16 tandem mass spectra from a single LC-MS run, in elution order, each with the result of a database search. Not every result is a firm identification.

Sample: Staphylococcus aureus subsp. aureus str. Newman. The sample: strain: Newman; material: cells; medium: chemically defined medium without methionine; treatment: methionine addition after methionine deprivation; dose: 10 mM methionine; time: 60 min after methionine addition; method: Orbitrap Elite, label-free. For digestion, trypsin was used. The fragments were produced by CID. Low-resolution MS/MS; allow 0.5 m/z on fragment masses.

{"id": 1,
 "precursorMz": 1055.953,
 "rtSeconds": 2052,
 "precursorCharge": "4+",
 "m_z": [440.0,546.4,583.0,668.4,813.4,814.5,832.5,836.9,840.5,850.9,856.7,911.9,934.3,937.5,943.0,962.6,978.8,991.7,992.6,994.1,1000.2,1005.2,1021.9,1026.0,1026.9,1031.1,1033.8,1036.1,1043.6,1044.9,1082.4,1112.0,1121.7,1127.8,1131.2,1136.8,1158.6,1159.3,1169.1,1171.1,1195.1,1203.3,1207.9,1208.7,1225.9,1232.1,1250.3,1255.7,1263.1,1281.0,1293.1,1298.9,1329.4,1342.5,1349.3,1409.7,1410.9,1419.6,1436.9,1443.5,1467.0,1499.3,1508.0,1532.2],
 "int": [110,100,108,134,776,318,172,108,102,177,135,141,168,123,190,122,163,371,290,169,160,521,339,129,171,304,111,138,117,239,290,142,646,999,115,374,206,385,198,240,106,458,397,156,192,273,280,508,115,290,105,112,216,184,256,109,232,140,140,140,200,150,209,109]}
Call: TPEEAALEHDDNNKNHYNENTRYEYDEDSNATHQR via the M+1 peak [very low]; TPEEAALEHDDNNKNHYNEN[+0.9840]TRYEYDEDSNATHQR [very low]; TPEEAALEHDDNNKNHYN[+0.9840]ENTRYEYDEDSNATHQR [very low]; TPEEAALEHDDNNKN[+0.9840]HYNENTRYEYDEDSNATHQR [very low]
Fragment annotation for the first candidate:
- 440.0: y3
- 813.4: y7
- 668.4: y11(2+)
- 943.0: y15(2+)
- 1000.2: y16(2+)
- 1121.7: y18(2+)
- 1203.3: y19(2+)
- 1005.2: y24(3+)
- 1207.9: y29(3+)
- 1208.7: b11
- 1443.5: b24(2+)
- 962.6: b24(3+)
- 1136.8: b28(3+)
- 1419.6: b13-17
- 814.5: y7 iso1

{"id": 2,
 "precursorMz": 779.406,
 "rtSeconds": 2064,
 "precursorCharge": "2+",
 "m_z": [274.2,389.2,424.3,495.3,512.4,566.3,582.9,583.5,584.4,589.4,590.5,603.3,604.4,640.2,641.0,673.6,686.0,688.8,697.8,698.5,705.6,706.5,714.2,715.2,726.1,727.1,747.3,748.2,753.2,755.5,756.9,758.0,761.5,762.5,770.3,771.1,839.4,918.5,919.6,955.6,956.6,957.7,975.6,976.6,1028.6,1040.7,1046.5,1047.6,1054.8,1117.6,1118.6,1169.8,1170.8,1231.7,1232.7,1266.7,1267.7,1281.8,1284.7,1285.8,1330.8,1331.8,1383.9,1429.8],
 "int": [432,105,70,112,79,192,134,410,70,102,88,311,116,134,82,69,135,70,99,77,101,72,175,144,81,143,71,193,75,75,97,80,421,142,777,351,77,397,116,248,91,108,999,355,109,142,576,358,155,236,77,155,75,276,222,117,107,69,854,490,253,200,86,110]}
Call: KVVNAAGPW[+31.9898]VDDVR [fairly high]
Share of listed intensity explained: 72%
Fragment annotation:
- 274.2: y2
- 389.2: y3
- 603.3: y5
- 918.5: y7
- 975.6: y8
- 1046.5: y9
- 1117.6: y10
- 1231.7: y11
- 1330.8: y12
- 1429.8: y13
- 512.4: b5
- 583.5: b6
- 640.2: b7
- 955.6: b9
- 1054.8: b10
- 1169.8: b11
- 1284.7: b12
- 1383.9: b13
- 1028.6: y9-18
- 424.3: b4-17
- 495.3: b5-17
- 566.3: b6-17
- 1266.7: b12-18
- 770.3: precursor-18(2+)
- 584.4: b6 iso1
- 604.4: y5 iso1
- 919.6: y7 iso1
- 956.6: b9 iso1
- 976.6: y8 iso1
- 1047.6: y9 iso1
- 1118.6: y10 iso1
- 1170.8: b11 iso1
- 1232.7: y11 iso1
- 1285.8: b12 iso1
- 1331.8: y12 iso1

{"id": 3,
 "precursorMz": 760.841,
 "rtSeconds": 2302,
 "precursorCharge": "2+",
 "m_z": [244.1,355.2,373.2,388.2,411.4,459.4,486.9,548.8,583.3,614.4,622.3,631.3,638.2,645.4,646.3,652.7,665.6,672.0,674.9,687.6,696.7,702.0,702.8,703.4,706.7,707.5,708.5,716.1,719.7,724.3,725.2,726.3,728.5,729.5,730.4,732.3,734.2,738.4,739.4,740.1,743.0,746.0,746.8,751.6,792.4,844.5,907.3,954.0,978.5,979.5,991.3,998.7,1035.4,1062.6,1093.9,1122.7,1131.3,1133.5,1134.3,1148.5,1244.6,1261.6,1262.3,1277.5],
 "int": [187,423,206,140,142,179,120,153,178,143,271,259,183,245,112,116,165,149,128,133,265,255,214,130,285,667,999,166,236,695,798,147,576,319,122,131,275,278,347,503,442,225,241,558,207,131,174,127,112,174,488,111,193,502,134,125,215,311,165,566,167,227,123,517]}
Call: [+57.0215]-AMQAAM[+15.9949]DDAGIEPK [medium]
Fragment annotation:
- 244.1: y2
- 373.2: y3
- 614.4: y6
- 844.5: y8
- 991.3: y9
- 1062.6: y10
- 1133.5: y11
- 1261.6: y12
- 631.3: y12(2+)
- 388.2: b3
- 459.4: b4
- 792.4: b7
- 907.3: b8
- 978.5: b9
- 1035.4: b10
- 1148.5: b11
- 1277.5: b12
- 1244.6: y12-17
- 751.6: precursor-18(2+)

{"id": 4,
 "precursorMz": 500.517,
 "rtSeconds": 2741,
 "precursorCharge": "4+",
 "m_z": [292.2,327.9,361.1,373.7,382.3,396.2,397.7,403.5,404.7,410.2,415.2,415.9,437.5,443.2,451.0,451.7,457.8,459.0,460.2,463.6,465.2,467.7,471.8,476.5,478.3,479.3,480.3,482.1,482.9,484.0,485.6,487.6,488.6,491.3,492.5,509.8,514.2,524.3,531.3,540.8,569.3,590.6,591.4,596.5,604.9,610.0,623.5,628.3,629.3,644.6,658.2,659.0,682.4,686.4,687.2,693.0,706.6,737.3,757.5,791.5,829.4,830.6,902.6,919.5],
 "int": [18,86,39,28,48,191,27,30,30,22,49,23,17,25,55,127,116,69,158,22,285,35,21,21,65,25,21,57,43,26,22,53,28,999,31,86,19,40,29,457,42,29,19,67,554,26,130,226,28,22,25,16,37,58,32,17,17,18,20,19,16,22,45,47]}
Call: [+57.0215]-RVGGSNYQVPVEVRPER [very low]
Fragment annotation:
- 491.3: y8(2+)
- 327.9: y8(3+)
- 540.8: y9(2+)
- 604.9: y10(2+)
- 686.4: y11(2+)
- 628.3: b6
- 396.2: b7(2+)
- 919.5: b8
- 460.2: b8(2+)
- 509.8: b9(2+)
- 629.3: b6 iso1

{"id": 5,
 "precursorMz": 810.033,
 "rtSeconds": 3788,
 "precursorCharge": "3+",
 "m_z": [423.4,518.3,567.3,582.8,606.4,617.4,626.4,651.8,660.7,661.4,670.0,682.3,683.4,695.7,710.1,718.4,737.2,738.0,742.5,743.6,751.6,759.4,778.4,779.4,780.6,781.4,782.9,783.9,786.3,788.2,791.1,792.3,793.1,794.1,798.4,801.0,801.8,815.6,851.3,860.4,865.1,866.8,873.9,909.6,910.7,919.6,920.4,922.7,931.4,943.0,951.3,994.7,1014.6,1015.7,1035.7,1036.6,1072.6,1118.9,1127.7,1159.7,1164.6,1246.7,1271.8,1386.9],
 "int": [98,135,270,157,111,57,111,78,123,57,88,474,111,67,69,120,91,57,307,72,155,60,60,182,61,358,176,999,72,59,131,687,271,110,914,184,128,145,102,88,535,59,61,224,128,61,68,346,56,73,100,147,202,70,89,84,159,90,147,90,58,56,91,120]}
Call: W[+15.9949]ATNHAIQDESSYQVDGSTFR [low]; WATNH[+15.9949]AIQDESSYQVDGSTFR [very low]
Fragment annotation for the first candidate:
- 423.4: y3
- 567.3: y5
- 682.3: y6
- 781.4: y7
- 909.6: y8
- 1072.6: y9
- 1159.7: y10
- 1246.7: y11
- 873.9: b15(2+)
- 931.4: b16(2+)
- 1127.7: b20(2+)
- 801.0: y14-18(2+)
- 1164.6: b10-18
- 582.8: b10-18(2+)
- 670.0: b12-18(2+)
- 751.6: b13-18(2+)
- 815.6: b14-18(2+)
- 865.1: b15-18(2+)
- 922.7: b16-18(2+)
- 994.7: b18-18(2+)
- 626.4: b5 or b11-18(2+)
- 683.4: y6 iso1
- 910.7: y8 iso1

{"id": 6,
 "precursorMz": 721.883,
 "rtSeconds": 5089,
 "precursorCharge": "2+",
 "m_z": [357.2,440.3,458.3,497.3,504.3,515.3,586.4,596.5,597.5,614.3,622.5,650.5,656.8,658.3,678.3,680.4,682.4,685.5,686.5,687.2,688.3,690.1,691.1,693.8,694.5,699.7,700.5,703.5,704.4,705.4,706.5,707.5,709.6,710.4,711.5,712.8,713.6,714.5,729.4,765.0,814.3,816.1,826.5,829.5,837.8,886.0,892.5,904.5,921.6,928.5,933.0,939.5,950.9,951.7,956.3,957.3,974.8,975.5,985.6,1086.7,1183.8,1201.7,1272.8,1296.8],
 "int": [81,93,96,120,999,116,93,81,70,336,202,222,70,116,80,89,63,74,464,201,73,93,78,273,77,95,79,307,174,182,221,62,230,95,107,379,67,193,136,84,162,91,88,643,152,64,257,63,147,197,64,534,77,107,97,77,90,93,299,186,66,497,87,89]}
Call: [+57.0215]-IADTGVDPLPLM[+15.9949]K [medium]; [+57.0215]-IADTGVDPLP[+15.9949]LMK [very low]
Fragment annotation for the first candidate:
- 504.3: y4
- 714.5: y6
- 829.5: y7
- 928.5: y8
- 985.6: y9
- 1086.7: y10
- 1201.7: y11
- 1272.8: y12
- 357.2: b3
- 458.3: b4
- 515.3: b5
- 614.3: b6
- 729.4: b7
- 826.5: b8
- 939.5: b9
- 1296.8: b12
- 1183.8: y11-18
- 440.3: b4-18
- 497.3: b5-18
- 711.5: b7-18
- 921.6: b9-18
- 712.8: precursor-18(2+)

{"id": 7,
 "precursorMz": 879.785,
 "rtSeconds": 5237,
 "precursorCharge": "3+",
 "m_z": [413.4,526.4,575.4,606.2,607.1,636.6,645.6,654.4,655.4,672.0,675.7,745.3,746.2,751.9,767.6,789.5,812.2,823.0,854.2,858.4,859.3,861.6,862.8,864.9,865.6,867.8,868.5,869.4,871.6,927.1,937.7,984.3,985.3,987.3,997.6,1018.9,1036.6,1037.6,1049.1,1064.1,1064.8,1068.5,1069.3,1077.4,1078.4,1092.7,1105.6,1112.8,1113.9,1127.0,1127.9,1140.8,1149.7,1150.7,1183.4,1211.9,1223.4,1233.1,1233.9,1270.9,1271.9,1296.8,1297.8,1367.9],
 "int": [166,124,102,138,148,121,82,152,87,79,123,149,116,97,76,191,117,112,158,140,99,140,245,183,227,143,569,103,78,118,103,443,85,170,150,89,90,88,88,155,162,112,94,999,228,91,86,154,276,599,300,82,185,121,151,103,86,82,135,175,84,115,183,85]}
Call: [+57.0215]-GGTIVGEHEVLFAGTDETIQITHR [low]
Fragment annotation:
- 413.4: y3
- 526.4: y4
- 654.4: y5
- 767.6: y6
- 868.5: y7
- 997.6: y8
- 1112.8: y9
- 1270.9: y11
- 745.3: y13(2+)
- 984.3: y17(2+)
- 1077.4: y19(2+)
- 1127.0: y20(2+)
- 1183.4: y21(2+)
- 1233.9: y22(2+)
- 823.0: y22(3+)
- 937.7: b9
- 1036.6: b10
- 1149.7: b11
- 575.4: b11(2+)
- 1296.8: b12
- 1367.9: b13
- 812.2: b16-18(2+)
- 869.4: y7 iso1
- 1150.7: b11 iso1
- 1271.9: y11 iso1

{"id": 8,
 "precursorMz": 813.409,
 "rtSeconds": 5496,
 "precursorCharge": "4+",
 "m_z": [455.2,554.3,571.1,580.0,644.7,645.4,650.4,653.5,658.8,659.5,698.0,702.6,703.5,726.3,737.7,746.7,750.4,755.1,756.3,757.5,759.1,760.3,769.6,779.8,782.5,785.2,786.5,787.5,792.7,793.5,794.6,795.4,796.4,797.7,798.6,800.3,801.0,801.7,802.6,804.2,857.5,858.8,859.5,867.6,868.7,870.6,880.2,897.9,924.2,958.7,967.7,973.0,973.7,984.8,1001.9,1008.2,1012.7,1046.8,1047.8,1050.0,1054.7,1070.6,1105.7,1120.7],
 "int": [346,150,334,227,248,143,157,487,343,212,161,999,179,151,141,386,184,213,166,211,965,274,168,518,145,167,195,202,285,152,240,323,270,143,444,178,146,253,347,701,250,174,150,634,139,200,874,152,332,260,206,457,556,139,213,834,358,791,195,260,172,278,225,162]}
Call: no peptide assigned

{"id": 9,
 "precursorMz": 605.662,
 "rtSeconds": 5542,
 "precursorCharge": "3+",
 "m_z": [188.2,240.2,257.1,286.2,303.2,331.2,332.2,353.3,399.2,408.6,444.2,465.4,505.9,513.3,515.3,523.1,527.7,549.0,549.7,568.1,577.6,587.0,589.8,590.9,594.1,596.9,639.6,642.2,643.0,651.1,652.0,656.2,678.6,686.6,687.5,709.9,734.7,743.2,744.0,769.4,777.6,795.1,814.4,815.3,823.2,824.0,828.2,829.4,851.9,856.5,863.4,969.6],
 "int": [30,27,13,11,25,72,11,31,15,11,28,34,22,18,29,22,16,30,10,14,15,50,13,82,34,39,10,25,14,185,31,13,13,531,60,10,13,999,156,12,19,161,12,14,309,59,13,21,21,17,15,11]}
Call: [+57.0215]-LC[+57.0215]LAQQDIFRPQLR [fairly high]
Share of listed intensity explained: 67%
Fragment annotation:
- 465.4: y7(2+)
- 523.1: y8(2+)
- 587.0: y9(2+)
- 651.1: y10(2+)
- 686.6: y11(2+)
- 743.2: y12(2+)
- 823.2: y13(2+)
- 549.0: y13(3+)
- 331.2: b2
- 444.2: b3
- 515.3: b4
- 303.2: a2

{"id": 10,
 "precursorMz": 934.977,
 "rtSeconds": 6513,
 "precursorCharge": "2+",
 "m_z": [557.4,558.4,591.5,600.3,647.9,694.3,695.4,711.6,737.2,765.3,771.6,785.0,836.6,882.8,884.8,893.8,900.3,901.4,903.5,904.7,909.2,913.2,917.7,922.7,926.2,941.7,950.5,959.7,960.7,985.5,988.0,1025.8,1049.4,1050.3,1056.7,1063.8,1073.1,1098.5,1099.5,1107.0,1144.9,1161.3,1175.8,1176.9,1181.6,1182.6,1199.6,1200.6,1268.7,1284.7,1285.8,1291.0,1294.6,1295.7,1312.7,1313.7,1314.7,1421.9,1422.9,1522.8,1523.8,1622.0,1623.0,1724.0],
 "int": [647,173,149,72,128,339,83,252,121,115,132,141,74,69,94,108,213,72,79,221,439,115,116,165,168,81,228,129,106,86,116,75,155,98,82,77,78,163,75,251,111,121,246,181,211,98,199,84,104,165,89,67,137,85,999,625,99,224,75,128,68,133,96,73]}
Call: M[+15.9949]YGQT[-18.0106]DAYGLTIPLVTK [medium]; M[+15.9949]YGQTD[-18.0106]AYGLTIPLVTK [very low]
Fragment annotation for the first candidate:
- 557.4: y5
- 771.6: y7
- 941.7: y9
- 1175.8: y11
- 1291.0: y12
- 694.3: b6
- 765.3: b7
- 985.5: b9
- 1098.5: b10
- 1199.6: b11
- 1312.7: b12
- 1522.8: b14
- 1622.0: b15
- 1181.6: b11-18
- 1294.6: b12-18
- 1284.7: a12
- 926.2: precursor-18(2+)
- 558.4: y5 iso1
- 695.4: b6 iso1
- 1099.5: b10 iso1
- 1176.9: y11 iso1
- 1182.6: b11-18 iso1
- 1200.6: b11 iso1
- 1313.7: b12 iso1
- 1523.8: b14 iso1
- 1623.0: b15 iso1

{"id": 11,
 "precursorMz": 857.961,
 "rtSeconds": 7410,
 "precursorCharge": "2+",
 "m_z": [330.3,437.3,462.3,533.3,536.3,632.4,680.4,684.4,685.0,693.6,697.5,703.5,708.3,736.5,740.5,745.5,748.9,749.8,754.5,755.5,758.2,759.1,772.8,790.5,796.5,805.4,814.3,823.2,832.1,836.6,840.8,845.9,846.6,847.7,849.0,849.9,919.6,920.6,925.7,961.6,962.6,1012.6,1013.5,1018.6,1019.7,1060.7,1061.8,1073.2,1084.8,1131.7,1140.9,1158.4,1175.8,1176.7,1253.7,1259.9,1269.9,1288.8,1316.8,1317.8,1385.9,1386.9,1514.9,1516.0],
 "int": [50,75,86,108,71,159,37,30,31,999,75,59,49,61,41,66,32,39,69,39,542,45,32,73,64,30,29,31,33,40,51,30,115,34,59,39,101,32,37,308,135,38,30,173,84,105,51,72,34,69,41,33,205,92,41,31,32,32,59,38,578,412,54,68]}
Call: TVQ[+0.9840]PIDVDTIVASVEK [high]
Share of listed intensity explained: 69%
Fragment annotation:
- 462.3: y4
- 533.3: y5
- 632.4: y6
- 745.5: y7
- 846.6: y8
- 961.6: y9
- 1060.7: y10
- 1175.8: y11
- 1288.8: y12
- 1385.9: y13
- 693.6: y13(2+)
- 1514.9: y14
- 758.2: y14(2+)
- 330.3: b3
- 754.5: b7
- 1253.7: b12
- 736.5: b7-18
- 849.0: precursor-18(2+)
- 755.5: b7 iso1
- 847.7: y8 iso1
- 962.6: y9 iso1
- 1061.8: y10 iso1
- 1176.7: y11 iso1
- 1386.9: y13 iso1

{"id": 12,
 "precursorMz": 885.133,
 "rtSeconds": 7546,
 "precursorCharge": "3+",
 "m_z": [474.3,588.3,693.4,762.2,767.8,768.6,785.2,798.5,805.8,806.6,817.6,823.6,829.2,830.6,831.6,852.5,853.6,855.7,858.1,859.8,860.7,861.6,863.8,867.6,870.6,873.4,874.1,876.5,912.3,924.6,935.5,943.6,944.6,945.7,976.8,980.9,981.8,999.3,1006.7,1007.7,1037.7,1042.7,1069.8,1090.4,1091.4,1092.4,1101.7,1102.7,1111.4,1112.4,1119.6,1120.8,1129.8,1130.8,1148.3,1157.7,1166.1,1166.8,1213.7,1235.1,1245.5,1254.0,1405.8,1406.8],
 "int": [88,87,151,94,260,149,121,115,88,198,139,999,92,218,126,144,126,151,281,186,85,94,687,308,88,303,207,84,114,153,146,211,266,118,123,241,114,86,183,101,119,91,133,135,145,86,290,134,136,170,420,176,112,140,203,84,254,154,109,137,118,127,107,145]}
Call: ANHEQIIEAIKEM[+15.9949]SVLELN[+0.9840]DLVK [low]
Fragment annotation:
- 474.3: y4
- 944.6: y8
- 1130.8: y10
- 1406.8: y12
- 924.6: y16(2+)
- 1037.7: y18(2+)
- 823.6: y21(3+)
- 693.4: b6
- 935.5: b8
- 1006.7: b9
- 1119.6: b10
- 855.7: b15(2+)
- 912.3: b16(2+)
- 976.8: b17(2+)
- 1148.3: b20(2+)
- 1101.7: y19(2+) or b10-18
- 945.7: y8 iso1
- 1007.7: b9 iso1
- 1120.8: b10 iso1

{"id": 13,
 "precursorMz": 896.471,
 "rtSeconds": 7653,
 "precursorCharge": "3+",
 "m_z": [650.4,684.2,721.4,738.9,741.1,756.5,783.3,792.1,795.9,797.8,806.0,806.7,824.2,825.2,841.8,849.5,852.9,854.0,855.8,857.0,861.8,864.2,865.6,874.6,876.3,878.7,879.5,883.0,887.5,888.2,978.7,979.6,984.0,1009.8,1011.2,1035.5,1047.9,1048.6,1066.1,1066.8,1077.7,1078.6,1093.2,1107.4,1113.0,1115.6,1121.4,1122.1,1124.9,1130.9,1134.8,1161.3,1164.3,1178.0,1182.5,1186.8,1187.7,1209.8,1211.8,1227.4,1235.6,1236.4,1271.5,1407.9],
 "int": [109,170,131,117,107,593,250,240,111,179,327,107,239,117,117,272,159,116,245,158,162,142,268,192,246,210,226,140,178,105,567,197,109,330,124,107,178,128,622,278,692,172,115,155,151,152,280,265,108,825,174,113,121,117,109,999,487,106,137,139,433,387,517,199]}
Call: SNILELNEQGIK[+57.0215]DVVEQQFEVAK [low]; SNILELNEQGIKD[+57.0215]VVEQQFEVAK [very low]
Fragment annotation for the first candidate:
- 721.4: y6
- 849.5: y7
- 978.7: y8
- 1077.7: y9
- 795.9: y13(2+)
- 824.2: y14(2+)
- 888.2: y15(2+)
- 1009.8: y17(2+)
- 1066.1: y18(2+)
- 1130.9: y19(2+)
- 1211.8: b11
- 756.5: b13(2+)
- 806.0: b14(2+)
- 855.8: b15(2+)
- 984.0: b17(2+)
- 1235.6: b21(2+)
- 1271.5: b22(2+)
- 979.6: y8 iso1
- 1078.6: y9 iso1

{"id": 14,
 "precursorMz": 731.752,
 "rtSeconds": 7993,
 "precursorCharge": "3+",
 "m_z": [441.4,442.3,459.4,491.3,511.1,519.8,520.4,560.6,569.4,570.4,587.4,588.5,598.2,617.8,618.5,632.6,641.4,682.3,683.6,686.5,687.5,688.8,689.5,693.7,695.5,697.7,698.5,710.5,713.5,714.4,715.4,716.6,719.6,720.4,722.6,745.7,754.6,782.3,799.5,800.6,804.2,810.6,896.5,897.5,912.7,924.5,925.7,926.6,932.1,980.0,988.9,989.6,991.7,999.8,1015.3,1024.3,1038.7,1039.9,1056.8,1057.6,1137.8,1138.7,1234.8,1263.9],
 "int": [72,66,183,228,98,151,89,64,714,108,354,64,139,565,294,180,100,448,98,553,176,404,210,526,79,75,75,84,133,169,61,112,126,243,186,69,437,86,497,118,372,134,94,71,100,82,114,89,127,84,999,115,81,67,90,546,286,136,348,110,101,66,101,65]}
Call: no peptide assigned

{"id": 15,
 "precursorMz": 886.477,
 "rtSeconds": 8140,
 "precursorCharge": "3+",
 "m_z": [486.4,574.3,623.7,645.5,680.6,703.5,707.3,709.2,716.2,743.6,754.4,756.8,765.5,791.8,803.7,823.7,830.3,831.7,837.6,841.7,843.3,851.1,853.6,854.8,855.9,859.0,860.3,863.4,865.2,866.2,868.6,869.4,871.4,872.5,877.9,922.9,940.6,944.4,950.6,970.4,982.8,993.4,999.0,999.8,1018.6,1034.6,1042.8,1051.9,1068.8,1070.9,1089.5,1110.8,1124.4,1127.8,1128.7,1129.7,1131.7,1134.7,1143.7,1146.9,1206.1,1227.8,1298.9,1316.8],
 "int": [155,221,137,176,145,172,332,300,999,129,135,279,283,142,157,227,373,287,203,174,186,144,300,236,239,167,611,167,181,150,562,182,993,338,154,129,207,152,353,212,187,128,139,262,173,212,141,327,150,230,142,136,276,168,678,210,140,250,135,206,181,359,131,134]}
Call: [+26.0157]-LGLGNIDKLPVVNAVEQPEAYYTK [low]
Fragment annotation:
- 574.3: y4
- 645.5: y5
- 871.4: y7
- 1128.7: y9
- 1227.8: y10
- 1298.9: y11
- 1089.5: y19(2+)
- 709.2: b7
- 837.6: b8
- 950.6: b9
- 623.7: b12(2+)
- 680.6: b13(2+)
- 716.2: b14(2+)
- 765.5: b15(2+)
- 830.3: b16(2+)
- 1042.8: b20(2+)
- 1124.4: b21(2+)
- 872.5: y7 iso1
- 1129.7: y9 iso1

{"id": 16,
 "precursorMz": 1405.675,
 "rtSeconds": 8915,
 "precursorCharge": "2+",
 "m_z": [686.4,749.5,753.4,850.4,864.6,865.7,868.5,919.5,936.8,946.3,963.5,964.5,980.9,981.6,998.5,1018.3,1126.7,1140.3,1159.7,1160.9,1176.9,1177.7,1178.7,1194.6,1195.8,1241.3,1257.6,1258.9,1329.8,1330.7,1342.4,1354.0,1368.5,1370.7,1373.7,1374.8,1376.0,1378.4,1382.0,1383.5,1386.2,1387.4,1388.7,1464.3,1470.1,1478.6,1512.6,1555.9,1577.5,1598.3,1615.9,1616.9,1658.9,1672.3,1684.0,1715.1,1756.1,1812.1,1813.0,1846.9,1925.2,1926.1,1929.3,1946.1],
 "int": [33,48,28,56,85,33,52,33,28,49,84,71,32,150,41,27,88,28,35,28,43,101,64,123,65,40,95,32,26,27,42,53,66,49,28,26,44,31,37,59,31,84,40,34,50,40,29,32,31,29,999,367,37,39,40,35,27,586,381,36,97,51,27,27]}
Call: NTNNYYDLPVPNFMYVDSINIFR via the M+1 peak [fairly high]
Share of listed intensity explained: 69%
Fragment annotation:
- 749.5: y6
- 864.6: y7
- 963.5: y8
- 1126.7: y9
- 1257.6: y10
- 1615.9: y13
- 1715.1: y14
- 1812.1: y15
- 1925.2: y16
- 998.5: b8
- 1194.6: b10
- 1684.0: b14
- 1846.9: b15
- 1946.1: b16
- 753.4: b6-17
- 868.5: b7-17
- 981.6: b8-17
- 1177.7: b10-17
- 865.7: y7 iso1
- 1178.7: b10-17 iso1
- 1616.9: y13 iso1
- 1813.0: y15 iso1
- 1926.1: y16 iso1